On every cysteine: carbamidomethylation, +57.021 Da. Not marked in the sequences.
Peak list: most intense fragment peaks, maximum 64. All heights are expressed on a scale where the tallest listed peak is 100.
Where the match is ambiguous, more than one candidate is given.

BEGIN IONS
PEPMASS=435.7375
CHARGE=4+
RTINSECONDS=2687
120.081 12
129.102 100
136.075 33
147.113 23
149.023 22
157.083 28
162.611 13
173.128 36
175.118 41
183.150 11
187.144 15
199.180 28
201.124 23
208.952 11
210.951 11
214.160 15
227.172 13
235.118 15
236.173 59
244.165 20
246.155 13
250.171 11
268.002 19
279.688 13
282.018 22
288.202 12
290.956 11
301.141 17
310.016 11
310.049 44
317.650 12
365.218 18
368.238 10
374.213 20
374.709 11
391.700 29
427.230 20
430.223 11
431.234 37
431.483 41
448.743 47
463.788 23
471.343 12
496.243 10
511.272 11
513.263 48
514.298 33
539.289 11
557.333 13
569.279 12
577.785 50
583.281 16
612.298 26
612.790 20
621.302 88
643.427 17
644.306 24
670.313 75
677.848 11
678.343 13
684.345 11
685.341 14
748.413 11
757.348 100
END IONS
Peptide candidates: {"RKTLSEETRQHQAR": "confident"}
Mods: none | Molecular formula: C70H122N28O24 | Precursor error: +1.3 ppm | Intensity explained: 30% | Backbone bonds with an ion: 9 of 13 | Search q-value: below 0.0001 | Precursor neutral mass: 1738.921 Da | Residues the ladder does not order: R1-T3, T8-Q10
Peak annotations: 175.118 (y1) | 246.155 (y2) | 250.171 (b4^2) | 368.238 (b3-18) | 374.213 (y3) | 431.234 (prec-18^4) | 431.483 (prec-17^4) | 448.743 (y7^2) | 511.272 (y4) | 513.263 (y8^2) | 577.785 (y9^2) | 612.298 (y10-18^2) | 612.790 (y10-17^2) | 621.302 (y10^2) | 677.848 (y11^2) | 678.343 (y11^2 13C)

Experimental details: Organisms in this study: Homo sapiens and Mus musculus. Digestion was done with trypsin. Mass spectrometer used: Q Exactive.